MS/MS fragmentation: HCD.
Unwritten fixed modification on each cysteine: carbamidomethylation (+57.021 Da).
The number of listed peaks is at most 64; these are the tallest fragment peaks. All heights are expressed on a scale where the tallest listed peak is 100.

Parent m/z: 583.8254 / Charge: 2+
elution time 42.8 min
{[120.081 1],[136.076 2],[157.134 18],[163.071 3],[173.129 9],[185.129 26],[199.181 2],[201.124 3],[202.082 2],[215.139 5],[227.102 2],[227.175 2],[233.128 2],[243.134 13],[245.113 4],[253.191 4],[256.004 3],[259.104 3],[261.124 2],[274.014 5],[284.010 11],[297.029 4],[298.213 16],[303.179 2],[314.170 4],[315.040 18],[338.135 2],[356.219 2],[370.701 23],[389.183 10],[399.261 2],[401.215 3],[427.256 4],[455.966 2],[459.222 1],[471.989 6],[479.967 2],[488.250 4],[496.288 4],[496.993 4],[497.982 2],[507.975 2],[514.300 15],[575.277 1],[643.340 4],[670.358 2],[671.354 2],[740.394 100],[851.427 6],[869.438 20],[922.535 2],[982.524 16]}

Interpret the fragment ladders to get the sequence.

With a charge of 2+, the precursor at m/z 583.8254 amounts to 1165.636 Da as a neutral molecule.

Reading the y ions from the C-terminus, with water plus a proton (19.018) as the start:
y2 245.113: +226.095 = a gap, perhaps E + P
y3 401.215: +156.102 = R
y4 514.300: +113.085 = L/I
y5 643.340: +129.040 = E
y6 740.394: +97.054 = P
y7 869.438: +129.044 = E
y8 982.524: +113.086 = L/I
The whole peptide (MH+) lies 184.12 above the last y ion, matching a gap, perhaps A + L/I

The b series goes from the N-terminus, and its starting value is a proton (1.007):
b2 185.129: +184.122 = a gap, perhaps A + L/I
b3 298.213: +113.084 = L/I
b4 427.256: +129.043 = E
b 922.535: +495.279 = a stretch of undetermined residues
From the final b ion to the whole peptide (MH+ minus water): 226.10 = a gap, perhaps E + P

Putting the steps together: [184.122]LEPELR[226.095]. This is not a full sequence. Leu and Ile weigh the same, so both are written L.

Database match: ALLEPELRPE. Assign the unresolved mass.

- AL: calculated 184.121, observed 184.122
- PE: calculated 226.095, observed 226.095
The whole peptide comes to 1165.634 Da, against 1165.636 measured.

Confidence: 99%
Fragment ions:
ion	m/z
y2	245.113
y3	401.215
y4	514.300
y5	643.340
y6	740.394
y6(2+)	370.701
y7	869.438
y8	982.524
b2	185.129
b3	298.213
b4	427.256
b8	922.535
y2-18	227.102
y4-18	496.288
y7-18	851.427
a2	157.134
a4	399.261
internal-LL-28	199.181
internal-LE-28	215.139
internal-LL	227.175
internal-LE	243.134
internal-LLE	356.219